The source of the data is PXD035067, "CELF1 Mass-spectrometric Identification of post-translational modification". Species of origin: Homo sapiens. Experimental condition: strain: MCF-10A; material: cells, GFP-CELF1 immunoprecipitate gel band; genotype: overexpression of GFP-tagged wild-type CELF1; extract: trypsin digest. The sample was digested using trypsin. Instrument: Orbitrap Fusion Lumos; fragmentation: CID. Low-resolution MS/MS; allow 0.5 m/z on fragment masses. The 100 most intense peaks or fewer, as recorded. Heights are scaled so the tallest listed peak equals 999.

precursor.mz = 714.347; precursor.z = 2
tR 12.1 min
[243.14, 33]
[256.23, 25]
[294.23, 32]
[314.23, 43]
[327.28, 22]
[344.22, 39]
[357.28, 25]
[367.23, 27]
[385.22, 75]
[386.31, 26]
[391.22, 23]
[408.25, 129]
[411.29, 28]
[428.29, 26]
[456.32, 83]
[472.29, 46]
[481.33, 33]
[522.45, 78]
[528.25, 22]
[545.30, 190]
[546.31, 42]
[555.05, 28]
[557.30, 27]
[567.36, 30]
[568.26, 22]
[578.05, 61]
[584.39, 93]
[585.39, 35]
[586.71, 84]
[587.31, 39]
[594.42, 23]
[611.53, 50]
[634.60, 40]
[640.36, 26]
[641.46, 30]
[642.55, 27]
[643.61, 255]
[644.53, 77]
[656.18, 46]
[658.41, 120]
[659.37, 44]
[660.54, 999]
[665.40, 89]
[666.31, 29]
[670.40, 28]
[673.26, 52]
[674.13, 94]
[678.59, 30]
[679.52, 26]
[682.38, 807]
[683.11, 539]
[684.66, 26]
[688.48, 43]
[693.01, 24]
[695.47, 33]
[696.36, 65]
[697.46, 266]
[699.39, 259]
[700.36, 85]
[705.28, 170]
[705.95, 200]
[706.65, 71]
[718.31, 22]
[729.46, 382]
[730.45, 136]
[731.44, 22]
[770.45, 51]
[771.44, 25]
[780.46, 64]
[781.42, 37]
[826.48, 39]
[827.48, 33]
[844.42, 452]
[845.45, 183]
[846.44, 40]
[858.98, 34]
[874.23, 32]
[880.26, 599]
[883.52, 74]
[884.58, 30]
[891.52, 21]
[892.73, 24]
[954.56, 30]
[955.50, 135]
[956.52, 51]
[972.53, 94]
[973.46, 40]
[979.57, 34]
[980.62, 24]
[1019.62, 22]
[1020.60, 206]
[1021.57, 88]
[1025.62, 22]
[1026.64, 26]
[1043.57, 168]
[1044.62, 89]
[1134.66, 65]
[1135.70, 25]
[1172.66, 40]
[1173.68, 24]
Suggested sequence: AALEAQN[Deamidated]ALHNM[Oxidation]K
ID confidence: very strong
Runners-up: none
PTMs: deamidation on N7 and oxidation on M12 | Elemental formula: C59H98N18O21S | Backbone bonds with an ion: 10 of 12 | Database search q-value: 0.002 | Protein: CUGBP Elav-like family member 1 (CELF1, Q92879) | Protein's organism: Homo sapiens
Assignments:
256.23: b3
294.23: y2
357.28: a4
367.23: b4-H2O
385.22: b4
386.31: b4 iso1
391.22: y3-NH3
408.25: y3
428.29: a5
456.32: b5
528.25: y4-NH3
545.30: y4
546.31: y4 iso1
567.36: b6-NH3
584.39: b6
585.39: b6 iso1
586.71: y10++
640.36: y5-H2O
643.61: y11++
658.41: y5
659.37: y5 iso1
682.38: b7-NH3
699.39: b7
700.36: b7 iso1
705.28: precursor-H2O++
729.46: y6
730.45: y6 iso1
770.45: b8
771.44: b8 iso1
844.42: y7
845.45: y7 iso1
883.52: b9
884.58: b9 iso1
955.50: y8-NH3
956.52: y8-NH3 iso1
972.53: y8
973.46: y8 iso1
1020.60: b10
1021.57: b10 iso1
1043.57: y9
1044.62: y9 iso1
1134.66: b11
1135.70: b11 iso1
1172.66: y10
1173.68: y10 iso1